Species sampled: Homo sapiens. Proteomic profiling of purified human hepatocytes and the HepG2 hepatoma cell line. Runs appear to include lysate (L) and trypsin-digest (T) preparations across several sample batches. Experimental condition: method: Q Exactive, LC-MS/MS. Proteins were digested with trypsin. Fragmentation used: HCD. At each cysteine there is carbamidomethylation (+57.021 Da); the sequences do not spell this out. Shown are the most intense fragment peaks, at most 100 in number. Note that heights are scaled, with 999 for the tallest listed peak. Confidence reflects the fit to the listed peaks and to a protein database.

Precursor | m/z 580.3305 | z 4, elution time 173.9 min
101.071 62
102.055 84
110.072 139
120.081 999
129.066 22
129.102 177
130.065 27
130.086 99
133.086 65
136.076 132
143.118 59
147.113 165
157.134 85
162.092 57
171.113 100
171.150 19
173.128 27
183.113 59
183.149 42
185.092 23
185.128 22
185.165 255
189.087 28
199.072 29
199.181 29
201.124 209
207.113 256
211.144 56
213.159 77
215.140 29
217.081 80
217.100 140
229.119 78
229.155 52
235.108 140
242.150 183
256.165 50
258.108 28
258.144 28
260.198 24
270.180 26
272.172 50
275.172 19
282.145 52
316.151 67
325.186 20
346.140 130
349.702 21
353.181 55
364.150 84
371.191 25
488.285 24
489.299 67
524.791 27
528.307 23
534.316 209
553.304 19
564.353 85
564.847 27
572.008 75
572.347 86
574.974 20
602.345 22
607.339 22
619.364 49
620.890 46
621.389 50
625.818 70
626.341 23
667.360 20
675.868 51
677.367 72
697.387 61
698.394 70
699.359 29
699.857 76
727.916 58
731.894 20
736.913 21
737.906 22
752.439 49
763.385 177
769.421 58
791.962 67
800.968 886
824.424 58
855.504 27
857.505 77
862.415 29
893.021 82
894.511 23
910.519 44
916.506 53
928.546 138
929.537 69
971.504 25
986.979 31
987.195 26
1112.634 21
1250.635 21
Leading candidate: FSEVAALPGPRGLLGGVAHTLQK (0.99)
PTMs: none | Chemical formula: C105H172N30O29 | Precursor error: +1.0 ppm | Cleavages seen: 11 of 22 | From protein: Perilipin-1 (PLIN1, O60240) | Species: Homo sapiens | Observed mass: 2317.293 Da | Stretches of unproven order: F1-S2, G9-L14, G15-H19, T20-L21
Annotated peaks: 147.113 y1+, 275.172 y2+, 489.299 y4+, 910.519 y9+, 752.439 y15++, 800.968 y16++, 534.316 y16+++, 857.505 y17++, 572.008 y17+++, 893.021 y18++, 928.546 y19++, 619.364 y19+++, 235.108 b2+, 364.150 b3+, 129.102 y1-H2O+, 130.086 y1-NH3+, 258.144 y2-NH3+, 791.962 y16-H2O++, 217.100 b2-H2O+, 346.140 b3-H2O+, 207.113 a2+, 143.118 internal VA-CO, 157.134 internal AL-CO, 171.113 internal VA, 183.149 internal LP-CO, 185.128 internal AL, 189.087 internal SE-CO, 199.072 internal SE-H2O, 201.124 internal EV-CO, 211.144 internal LP, 215.140 internal TL, 217.081 internal SE, 229.119 internal EV, 242.150 internal LQ, 256.165 internal AAL, 316.151 internal SEV, 371.191 internal EVAA, 101.071 imm Q, 102.055 imm E, 110.072 imm H, 120.081 imm F, 572.347 y17+++ isotope